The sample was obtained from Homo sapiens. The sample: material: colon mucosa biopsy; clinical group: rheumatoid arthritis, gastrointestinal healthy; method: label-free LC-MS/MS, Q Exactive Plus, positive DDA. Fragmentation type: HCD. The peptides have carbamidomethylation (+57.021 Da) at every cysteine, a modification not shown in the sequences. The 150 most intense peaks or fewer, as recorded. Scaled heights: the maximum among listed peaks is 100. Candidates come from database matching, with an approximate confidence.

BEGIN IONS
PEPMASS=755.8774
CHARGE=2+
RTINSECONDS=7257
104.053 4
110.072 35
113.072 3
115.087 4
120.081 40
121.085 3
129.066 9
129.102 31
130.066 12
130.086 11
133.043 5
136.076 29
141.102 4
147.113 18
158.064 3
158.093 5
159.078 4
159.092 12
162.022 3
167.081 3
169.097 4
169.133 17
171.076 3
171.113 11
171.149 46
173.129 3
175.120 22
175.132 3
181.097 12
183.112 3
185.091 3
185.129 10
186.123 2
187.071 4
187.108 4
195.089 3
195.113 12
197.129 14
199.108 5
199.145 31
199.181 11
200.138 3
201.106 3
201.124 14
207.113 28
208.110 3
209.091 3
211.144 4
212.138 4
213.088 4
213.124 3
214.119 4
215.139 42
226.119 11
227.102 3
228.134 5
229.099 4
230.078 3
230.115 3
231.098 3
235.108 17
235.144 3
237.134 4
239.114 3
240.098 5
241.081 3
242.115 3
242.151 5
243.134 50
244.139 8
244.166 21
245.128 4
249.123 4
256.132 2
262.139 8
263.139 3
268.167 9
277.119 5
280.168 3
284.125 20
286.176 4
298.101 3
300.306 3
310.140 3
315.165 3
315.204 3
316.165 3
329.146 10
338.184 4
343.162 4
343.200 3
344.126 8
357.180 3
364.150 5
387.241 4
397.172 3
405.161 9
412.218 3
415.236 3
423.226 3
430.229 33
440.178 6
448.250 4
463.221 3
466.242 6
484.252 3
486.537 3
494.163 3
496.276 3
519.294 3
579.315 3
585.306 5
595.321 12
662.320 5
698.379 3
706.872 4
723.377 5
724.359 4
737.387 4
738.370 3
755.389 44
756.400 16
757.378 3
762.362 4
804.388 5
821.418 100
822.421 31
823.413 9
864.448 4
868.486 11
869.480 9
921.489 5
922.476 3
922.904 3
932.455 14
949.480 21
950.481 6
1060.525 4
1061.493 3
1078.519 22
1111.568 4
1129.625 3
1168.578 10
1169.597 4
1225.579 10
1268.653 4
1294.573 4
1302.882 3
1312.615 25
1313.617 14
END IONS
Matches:
1) VVSFEQPEFSVSR, probability 99%
Chemical formula: C68H103N17O22
Precursor error: -4.0 ppm
Backbone bonds with an ion: 9 of 12
Precursor neutral mass: 1509.740 Da
Identified fragments:
ion	m/z
y7	821.418
a2	171.149
Imm-F	120.081
b2	199.145
y7 isotope	822.421
y11	1312.615
y1	175.120
y9	1078.519
y8	949.480
y11 isotope	1313.617
y8-NH3	932.455
y5	595.321
y10	1225.579
b3-H2O	268.167
y2-H2O	244.139
y8 isotope	950.481
y8-H2O++	466.242
internal-SFE	364.150
y1-NH3	158.093
y7-NH3	804.388
b3	286.176
y4	448.250
y9-H2O	1060.525
y6	724.359
y2-NH3	245.128
internal-VSFE	463.221
Imm-F isotope	121.085
y9-NH3	1061.493
b4-H2O	415.236